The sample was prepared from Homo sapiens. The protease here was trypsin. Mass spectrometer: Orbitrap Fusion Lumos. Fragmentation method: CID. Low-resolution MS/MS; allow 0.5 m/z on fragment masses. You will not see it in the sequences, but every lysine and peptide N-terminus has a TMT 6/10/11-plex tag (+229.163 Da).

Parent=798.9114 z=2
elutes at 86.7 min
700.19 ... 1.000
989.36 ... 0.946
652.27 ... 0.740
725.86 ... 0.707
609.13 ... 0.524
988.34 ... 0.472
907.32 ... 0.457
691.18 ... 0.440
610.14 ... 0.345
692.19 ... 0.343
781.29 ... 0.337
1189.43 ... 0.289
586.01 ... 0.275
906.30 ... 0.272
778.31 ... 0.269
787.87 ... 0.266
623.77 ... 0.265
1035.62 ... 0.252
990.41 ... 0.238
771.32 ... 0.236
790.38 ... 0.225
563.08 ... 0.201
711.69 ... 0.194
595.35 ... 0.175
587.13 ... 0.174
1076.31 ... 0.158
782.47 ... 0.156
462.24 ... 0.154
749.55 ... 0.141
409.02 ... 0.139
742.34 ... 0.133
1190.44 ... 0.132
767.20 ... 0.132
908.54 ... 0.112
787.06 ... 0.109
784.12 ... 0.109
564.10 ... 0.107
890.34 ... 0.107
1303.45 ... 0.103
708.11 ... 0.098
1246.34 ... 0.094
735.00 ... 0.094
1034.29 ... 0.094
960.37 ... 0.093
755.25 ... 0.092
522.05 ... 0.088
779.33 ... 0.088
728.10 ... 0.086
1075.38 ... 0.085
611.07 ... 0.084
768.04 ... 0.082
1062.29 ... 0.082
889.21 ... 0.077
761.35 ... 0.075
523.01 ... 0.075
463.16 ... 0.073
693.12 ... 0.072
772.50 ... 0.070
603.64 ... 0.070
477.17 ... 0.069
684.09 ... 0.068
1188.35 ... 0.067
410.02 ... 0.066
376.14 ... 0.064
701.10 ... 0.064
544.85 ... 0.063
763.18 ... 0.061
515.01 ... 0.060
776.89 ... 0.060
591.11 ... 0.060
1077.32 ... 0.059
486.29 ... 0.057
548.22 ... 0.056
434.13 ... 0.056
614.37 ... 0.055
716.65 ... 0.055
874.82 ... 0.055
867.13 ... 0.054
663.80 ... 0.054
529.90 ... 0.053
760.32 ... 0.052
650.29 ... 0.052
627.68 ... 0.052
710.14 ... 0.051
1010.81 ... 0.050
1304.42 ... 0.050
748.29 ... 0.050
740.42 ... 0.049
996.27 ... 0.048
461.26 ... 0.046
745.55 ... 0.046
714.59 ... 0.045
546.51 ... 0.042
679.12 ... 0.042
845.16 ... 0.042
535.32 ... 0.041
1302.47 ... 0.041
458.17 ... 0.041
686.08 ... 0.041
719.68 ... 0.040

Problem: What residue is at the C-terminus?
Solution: E = glutamate.

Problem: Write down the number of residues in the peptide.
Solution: It has 13 residues.

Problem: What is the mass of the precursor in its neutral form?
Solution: Evaluating 2 × (m/z − 1.00728) gives 1595.808 Da.

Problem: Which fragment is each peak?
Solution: {"y4": 409.02, "y5": 522.05, "b3": 563.08, "y6-H2O": 591.11, "y6": 609.13, "b4": 691.18, "y7": 708.11, "a5": 760.32, "b5-NH3": 771.32, "b5-NH3 M+1": 772.50, "b6": 889.21, "y9": 906.30, "a7": 960.37, "b7": 988.34, "y10": 1034.29, "b8": 1075.38, "b11": 1302.47}

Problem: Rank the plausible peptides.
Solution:
* M[Oxidation]SVQPTVSLGGFE: 99%